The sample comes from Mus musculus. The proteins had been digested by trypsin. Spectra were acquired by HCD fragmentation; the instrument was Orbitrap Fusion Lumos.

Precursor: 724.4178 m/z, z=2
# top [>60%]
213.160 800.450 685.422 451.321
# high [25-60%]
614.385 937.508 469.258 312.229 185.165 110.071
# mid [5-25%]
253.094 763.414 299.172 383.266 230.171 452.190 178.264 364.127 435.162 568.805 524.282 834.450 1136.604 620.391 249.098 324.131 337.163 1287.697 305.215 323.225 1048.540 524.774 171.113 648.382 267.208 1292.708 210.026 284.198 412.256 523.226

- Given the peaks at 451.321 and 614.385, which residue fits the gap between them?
  Here the gap is 163.064, a match for tyrosine (Y) with its residue mass of 163.063.

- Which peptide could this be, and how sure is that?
  VLVAQHDAYK[TMTpro]
Posterior probability: 99%
Next best: none in contention

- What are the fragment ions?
  110.071 [Imm-H], 171.113 [internal VA], 185.165 [a2+], 213.160 [b2+], 253.094 [internal HD], 284.198 [internal LVA], 299.172 [internal VAQ], 305.215 [intact tag], 312.229 [b3+], 324.131 [internal HDA], 337.163 [internal AQH], 383.266 [b4+], 412.256 [internal LVAQ], 451.321 [y1+], 452.190 [internal AQHD], 469.258 [y5++], 524.282 [y6-H2O++], 524.774 [y6-NH3++], 568.805 [y7++], 614.385 [y2+], 620.391 [a6+], 648.382 [b6+], 685.422 [y3+], 763.414 [b7+], 800.450 [y4+], 834.450 [b8+], 937.508 [y5+], 1048.540 [y6-NH3+], 1136.604 [y7+]

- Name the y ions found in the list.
  y1, y2, y3, y4, y5 and y7.

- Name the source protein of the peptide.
  Electron transfer flavoprotein subunit alpha, mitochondrial (Etfa, Q99LC5), residues 76 to 85.

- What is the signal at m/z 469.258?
  At m/z 469.258: y5++, corresponding to the last 5 residues (HDAYK), charge 2+.

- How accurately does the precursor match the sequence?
  The deviation from the calculated m/z of 724.4151 is +3.8 ppm.